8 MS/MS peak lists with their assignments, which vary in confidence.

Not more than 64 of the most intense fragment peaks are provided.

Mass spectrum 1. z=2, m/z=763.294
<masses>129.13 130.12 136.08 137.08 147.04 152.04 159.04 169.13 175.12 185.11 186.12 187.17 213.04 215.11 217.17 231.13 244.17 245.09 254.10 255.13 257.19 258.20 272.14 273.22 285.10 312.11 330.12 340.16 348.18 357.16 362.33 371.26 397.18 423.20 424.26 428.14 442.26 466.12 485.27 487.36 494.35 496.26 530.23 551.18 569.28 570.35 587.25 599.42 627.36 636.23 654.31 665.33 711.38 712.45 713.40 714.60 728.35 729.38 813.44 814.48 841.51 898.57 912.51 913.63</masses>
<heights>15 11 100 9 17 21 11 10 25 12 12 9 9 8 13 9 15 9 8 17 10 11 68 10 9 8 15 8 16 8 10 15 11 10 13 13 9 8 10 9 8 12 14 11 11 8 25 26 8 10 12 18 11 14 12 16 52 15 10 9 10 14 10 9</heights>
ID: unidentified

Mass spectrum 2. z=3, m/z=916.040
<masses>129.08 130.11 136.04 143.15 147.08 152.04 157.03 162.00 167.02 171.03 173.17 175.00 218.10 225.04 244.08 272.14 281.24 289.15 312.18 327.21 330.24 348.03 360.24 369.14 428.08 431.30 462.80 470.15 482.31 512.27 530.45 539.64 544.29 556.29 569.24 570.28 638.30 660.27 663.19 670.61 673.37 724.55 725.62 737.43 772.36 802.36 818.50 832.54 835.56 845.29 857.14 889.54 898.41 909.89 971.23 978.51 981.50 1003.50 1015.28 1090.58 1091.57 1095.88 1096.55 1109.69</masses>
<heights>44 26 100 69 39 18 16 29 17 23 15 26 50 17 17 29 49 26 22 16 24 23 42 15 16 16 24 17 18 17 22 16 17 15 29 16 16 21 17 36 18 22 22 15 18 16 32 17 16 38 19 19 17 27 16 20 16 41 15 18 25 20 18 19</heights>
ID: unassigned

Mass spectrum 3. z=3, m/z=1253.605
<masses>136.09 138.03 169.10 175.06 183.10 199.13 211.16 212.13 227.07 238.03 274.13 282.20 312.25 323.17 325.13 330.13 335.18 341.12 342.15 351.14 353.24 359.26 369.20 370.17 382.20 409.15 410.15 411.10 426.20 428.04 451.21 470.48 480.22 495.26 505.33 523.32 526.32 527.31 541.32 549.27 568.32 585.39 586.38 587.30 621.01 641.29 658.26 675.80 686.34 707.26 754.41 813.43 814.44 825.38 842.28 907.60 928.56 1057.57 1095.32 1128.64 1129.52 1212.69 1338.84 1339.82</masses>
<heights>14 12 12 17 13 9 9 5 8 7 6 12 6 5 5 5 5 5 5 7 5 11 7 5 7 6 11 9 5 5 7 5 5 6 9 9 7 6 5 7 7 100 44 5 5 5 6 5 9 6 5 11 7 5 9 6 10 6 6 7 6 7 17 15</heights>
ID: no peptide assigned

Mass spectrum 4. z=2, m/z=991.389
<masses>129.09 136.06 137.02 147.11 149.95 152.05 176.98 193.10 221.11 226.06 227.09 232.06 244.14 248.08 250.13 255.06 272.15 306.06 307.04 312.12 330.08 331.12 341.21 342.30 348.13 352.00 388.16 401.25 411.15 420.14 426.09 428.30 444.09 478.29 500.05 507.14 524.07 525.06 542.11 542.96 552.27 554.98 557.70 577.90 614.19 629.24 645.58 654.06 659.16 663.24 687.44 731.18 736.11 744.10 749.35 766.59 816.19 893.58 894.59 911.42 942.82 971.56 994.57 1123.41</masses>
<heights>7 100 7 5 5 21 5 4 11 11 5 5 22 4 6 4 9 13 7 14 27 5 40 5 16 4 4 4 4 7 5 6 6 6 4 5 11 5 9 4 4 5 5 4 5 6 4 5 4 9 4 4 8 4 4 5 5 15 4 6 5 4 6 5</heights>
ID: YGLQDS[Phospho]DEEEEEHPPK
Certainty: 95%
Competing matches: Y[Phospho]GLQDSDEEEEEHPPK - 5%
Monoisotopic mass: 1980.7626 Da
Explained intensity: 23%
Protein: Nuclear pore complex protein Nup98-Nup96 (Nup98, Q6PFD9)
Protein's organism: Mus musculus
Residues whose order the peaks leave open: Y1-G2, L3-D7
Marked peaks (best match): 129.09 (y1-H2O); 147.11 (y1); 193.10 (a2); 221.11 (b2); 226.06 (y2-H2O); 244.14 (y2); 306.06 (a3); 341.21 (y3); 478.29 (y4); 994.57 (y8); 1123.41 (y9)

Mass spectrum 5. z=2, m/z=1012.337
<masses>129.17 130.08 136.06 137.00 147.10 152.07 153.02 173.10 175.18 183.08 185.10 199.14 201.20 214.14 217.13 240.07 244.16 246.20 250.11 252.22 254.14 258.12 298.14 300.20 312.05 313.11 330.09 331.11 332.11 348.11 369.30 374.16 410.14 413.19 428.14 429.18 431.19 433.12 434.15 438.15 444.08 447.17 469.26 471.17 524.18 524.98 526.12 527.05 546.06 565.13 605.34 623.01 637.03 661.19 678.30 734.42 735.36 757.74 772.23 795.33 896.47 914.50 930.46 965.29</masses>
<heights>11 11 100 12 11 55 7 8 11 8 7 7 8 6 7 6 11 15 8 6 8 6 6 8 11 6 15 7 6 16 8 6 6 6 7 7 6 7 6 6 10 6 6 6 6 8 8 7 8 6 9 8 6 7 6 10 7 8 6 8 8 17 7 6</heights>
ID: no reliable match

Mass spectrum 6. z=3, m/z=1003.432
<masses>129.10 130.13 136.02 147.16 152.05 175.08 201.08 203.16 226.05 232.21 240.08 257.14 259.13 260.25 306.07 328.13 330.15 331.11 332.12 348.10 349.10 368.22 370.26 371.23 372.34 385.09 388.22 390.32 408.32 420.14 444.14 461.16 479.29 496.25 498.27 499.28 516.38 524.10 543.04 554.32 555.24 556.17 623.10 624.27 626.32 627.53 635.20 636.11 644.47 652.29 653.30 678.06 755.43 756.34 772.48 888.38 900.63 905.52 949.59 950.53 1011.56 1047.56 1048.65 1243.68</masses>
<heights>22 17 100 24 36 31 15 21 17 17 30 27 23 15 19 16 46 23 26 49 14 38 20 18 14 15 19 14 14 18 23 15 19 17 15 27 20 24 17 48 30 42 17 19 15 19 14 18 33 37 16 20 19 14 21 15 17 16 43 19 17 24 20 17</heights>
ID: no confident match

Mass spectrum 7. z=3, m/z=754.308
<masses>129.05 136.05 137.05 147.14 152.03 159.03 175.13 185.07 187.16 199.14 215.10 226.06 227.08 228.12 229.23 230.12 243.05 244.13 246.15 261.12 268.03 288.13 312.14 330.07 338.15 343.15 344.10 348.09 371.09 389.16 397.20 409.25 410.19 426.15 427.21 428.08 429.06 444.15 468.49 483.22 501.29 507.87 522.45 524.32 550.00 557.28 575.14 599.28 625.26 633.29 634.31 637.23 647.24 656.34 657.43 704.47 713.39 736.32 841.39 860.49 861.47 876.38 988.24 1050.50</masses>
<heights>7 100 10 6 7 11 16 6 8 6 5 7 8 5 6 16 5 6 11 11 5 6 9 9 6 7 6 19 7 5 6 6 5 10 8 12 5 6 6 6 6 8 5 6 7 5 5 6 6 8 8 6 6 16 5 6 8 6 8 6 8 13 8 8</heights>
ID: DNLTLWTS[Phospho]DMQGDGEEQNK
Certainty: 50%
Competing matches: DNLTLWT[Phospho]SDMQGDGEEQNK - 45%
Protein: 14-3-3 protein epsilon (Ywhae, P62259)
Protein's organism: Mus musculus
Marked peaks (best match): 147.14 (y1); 159.03 (Imm-W); 230.12 (b2); 244.13 (y2-NH3); 261.12 (y2); 343.15 (b3); 389.16 (y3); 426.15 (b4-H2O); 444.15 (b4); 501.29 (y4-NH3); 557.28 (b5); 647.24 (y5); 704.47 (y6); 860.49 (y15-H3PO4²⁺); 876.38 (y8)

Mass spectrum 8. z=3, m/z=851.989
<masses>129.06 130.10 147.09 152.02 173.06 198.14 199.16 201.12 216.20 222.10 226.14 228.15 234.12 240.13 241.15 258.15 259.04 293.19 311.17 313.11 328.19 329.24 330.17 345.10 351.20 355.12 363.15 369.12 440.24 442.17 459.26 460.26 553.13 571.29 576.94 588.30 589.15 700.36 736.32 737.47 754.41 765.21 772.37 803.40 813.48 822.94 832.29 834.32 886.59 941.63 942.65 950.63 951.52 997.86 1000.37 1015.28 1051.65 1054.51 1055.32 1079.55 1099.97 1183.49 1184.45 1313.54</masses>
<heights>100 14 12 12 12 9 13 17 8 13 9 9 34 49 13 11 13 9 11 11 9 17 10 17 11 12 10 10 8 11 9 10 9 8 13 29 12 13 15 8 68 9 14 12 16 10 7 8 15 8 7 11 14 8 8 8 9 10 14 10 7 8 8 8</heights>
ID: EKAEEEGGSEEEGS[Phospho]DRS[Phospho]PQESK
Certainty: 80%
Competing matches: EKAEEEGGS[Phospho]EEEGSDRS[Phospho]PQESK - 15%
Protein: Neurofilament medium polypeptide (Nefm, P08553)
Protein's organism: Mus musculus
Marked peaks (best match): 129.06 (y1-H2O); 147.09 (y1); 216.20 (y2-H2O); 234.12 (y2); 240.13 (b2-H2O); 258.15 (b2); 311.17 (b3-H2O); 329.24 (b3); 345.10 (y3-H2O); 363.15 (y3); 440.24 (b4-H2O); 459.26 (b9²⁺); 571.29 (y5-NH3); 576.94 (y10-H3PO4²⁺); 588.30 (y5 or b11²⁺); 754.41 (y12²⁺); 765.21 (b14²⁺); 813.48 (y7-H3PO4 or b15-H2O²⁺); 1000.37 (y18-H3PO4²⁺); 1099.97 (y20-H3PO4²⁺)

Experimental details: Organism(s): Mus musculus. Instrument: Orbitrap Fusion Lumos. Fragment masses are of low resolution, good to about 0.5 m/z.